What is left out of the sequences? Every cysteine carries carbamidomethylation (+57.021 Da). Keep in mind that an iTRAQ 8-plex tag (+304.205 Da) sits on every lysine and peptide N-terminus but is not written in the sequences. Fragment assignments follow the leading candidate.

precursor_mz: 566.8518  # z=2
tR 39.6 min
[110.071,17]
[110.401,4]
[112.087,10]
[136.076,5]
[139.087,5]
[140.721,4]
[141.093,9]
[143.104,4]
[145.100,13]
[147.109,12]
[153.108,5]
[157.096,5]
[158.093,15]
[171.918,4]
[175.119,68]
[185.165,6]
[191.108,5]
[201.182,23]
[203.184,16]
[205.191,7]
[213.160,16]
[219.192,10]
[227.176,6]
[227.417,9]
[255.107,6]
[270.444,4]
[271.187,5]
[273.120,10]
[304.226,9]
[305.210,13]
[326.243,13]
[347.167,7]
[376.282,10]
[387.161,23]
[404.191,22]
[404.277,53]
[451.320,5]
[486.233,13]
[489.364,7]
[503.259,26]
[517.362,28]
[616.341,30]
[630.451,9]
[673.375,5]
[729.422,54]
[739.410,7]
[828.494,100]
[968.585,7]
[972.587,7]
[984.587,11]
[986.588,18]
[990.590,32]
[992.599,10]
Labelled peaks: Imm-R-17 112.087, int VG 157.096, y1-17 158.093, y1 175.119, int LV-28 185.165, int LV 213.160, int LL 227.176, y2-17 273.120, whole tag 305.210, int LLV 326.243, y3 347.167, a1 376.282, y4-17 387.161, y4 404.191, b1 404.277, y5-17 486.233, a2 489.364, y5 503.259, b2 517.362, y6 616.341, b3 630.451, y7 729.422
Ranked matches:
#1 VLLVGGDR (high)
Calculated monoisotopic mass: 1131.6919 Da
Error: -2.5 ppm
Cleavages seen: 6 of 7
Order not fixed by the main ion series: G6-D7

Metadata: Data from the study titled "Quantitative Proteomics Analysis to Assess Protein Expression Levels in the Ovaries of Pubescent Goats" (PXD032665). Species of origin: Capra hircus. Sample conditions: strain: Anhui white goat; material: ovary; itraq mix: prepubertal and pubertal ovaries. The proteins underwent trypsin digestion. Source instrument: Q Exactive HF.